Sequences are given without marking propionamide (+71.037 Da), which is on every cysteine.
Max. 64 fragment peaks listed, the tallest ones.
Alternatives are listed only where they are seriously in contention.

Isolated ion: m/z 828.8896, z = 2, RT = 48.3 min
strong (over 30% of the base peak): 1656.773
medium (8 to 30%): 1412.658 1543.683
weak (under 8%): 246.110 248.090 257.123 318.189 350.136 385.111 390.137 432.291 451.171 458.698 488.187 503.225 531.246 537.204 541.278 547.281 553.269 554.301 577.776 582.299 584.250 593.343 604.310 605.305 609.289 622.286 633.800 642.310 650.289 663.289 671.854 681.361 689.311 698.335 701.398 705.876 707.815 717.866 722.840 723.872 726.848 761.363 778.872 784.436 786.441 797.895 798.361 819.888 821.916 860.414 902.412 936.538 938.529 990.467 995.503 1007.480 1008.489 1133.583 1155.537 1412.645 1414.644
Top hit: IMEEFFQQGDKER, 99%
Chemical formula: C72H109N19O24S
Calculated monoisotopic mass: 1655.7614 Da
Precursor error: +2.0 ppm
Share of listed intensity explained: 61%
Protein: 3',5'-cyclic-AMP phosphodiesterase 4B (PDE4B, Q07343)
Observed mass: 1655.765 Da
Residues whose order the peaks leave open: D10-R13
What each peak is: 503.225 [b(4)], 547.281 [y(4)], 577.776 [y(9)^2+], 604.310 [y(5)], 622.286 [a(5)], 633.800 [y(10)-NH3^2+], 642.310 [y(10)^2+], 650.289 [b(5)], 819.888 [precursor-H2O^2+], 860.414 [y(7)], 990.467 [y(8)-NH3], 1007.480 [y(8)], 1412.645 [y(11)], 1543.683 [y(12)], 1656.773 [precursor]

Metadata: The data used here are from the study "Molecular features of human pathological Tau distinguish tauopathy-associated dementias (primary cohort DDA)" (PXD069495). Biological source: Homo sapiens. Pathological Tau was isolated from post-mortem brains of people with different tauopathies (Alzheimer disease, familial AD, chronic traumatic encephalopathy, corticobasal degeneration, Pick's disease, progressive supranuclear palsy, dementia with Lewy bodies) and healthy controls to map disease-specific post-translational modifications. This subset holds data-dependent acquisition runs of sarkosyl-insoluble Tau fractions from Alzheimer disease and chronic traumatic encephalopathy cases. Experimental condition: material: cerebral cortex; clinical group: chronic traumatic encephalopathy; extract: sarkosyl-insoluble fraction. Proteolysis: trypsin. Spectra from timsTOF Pro.